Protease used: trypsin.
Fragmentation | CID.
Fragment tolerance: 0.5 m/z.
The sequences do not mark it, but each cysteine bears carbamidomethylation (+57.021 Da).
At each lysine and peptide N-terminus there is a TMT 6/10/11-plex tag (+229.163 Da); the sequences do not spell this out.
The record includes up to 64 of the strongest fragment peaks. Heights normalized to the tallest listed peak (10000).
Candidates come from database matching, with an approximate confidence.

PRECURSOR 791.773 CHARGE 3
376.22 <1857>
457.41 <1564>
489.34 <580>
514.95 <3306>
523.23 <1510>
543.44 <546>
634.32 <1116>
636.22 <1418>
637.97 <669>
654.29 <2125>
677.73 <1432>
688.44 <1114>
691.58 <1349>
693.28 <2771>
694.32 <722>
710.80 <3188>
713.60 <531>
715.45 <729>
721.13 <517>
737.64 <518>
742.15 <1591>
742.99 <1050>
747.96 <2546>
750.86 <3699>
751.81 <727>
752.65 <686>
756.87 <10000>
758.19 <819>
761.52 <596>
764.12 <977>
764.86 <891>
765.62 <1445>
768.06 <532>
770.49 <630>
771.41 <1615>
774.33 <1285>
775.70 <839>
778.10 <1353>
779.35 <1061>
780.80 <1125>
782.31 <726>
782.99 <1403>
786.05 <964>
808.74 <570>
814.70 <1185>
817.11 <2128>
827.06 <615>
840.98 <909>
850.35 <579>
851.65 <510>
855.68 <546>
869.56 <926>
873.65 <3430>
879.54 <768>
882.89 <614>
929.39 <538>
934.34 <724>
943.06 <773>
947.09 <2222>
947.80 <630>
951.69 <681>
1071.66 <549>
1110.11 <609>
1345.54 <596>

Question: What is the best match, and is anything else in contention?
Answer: INRGQDDAPAGGIWGFIK
Probability correct: 99%

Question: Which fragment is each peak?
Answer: y1 376.22; b6 2+ or b2 457.41; y2 489.34; b7 2+ 514.95; b10 2+ 634.32; y3 636.22; y10 2+ 637.97; b11-NH3 2+ or b11-H2O 2+ 654.29; y17 3+ 677.73; b12 2+ 691.58; y4 693.28; y4 13C 694.32; b13 2+ 747.96; parent-H2O 3+ 786.05; b14 2+ 840.98; b15 2+ 869.56; y5 879.54; b16 2+ 943.06; y11 1345.54

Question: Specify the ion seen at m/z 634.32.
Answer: That's b10 2+ at m/z 634.32, in other words the first 10 residues (INRGQDDAPA), charge 2+.